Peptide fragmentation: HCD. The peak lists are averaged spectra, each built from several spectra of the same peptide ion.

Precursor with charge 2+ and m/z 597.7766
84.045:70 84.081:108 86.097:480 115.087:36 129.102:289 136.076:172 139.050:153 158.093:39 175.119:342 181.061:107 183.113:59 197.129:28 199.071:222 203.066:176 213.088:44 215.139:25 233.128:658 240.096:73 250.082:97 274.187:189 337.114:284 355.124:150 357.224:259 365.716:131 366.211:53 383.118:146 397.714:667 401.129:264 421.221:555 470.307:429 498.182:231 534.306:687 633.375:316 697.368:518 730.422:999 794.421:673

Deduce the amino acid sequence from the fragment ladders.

Precursor at m/z 597.7766 and 2+, hence neutral mass 1193.539 Da.

y ions in order from the C-terminus, measured from water plus a proton (19.018):
y1 175.119: +156.101 = R
y2 274.187: +99.068 = V
y3 421.221: +147.034 = M(+15.99)
y4 534.306: +113.085 = L/I
y5 697.368: +163.062 = Y
y6 794.421: +97.053 = P
From the last y ion to the whole peptide (MH+): 400.12 = a gap, left open

b-ion series, N-terminus onward, starting at 1.007 (a proton):
b? 199.071: +198.064 = a gap, left open
b? 401.129: +202.058 = a gap consistent with A + M, or C + V, or D + S
b? 498.182: +97.053 = P

The steps fix <198.064><202.058>PYLM[+15.9949]VR, where a mass stands for residues that they leave open. Any L could be I.

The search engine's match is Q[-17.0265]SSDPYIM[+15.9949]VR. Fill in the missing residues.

198.064: Q[-17.0265]S, 198.064 by calculation
202.058: SD, 202.059 by calculation
Its calculated mass is 1193.539 Da, and the precursor gives 1193.539.

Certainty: confident, 99%
Assigned peaks:
m/z 175.119: y1
m/z 274.187: y2
m/z 421.221: y3
m/z 534.306: y4
m/z 697.368: y5
m/z 794.421: y6
m/z 397.714: y6(2+)
m/z 199.071: b2
m/z 401.129: b4
m/z 498.182: b5
m/z 158.093: y1-17
m/z 357.224: y3-64
m/z 470.307: y4-64
m/z 633.375: y5-64
m/z 730.422: y6-64
m/z 365.716: y6-64(2+)
m/z 181.061: b2-18
m/z 383.118: b4-18
m/z 84.045: a1
m/z 203.066: int. SD
m/z 213.088: int. DP
m/z 86.097: imm(L/I)
m/z 136.076: imm(Y)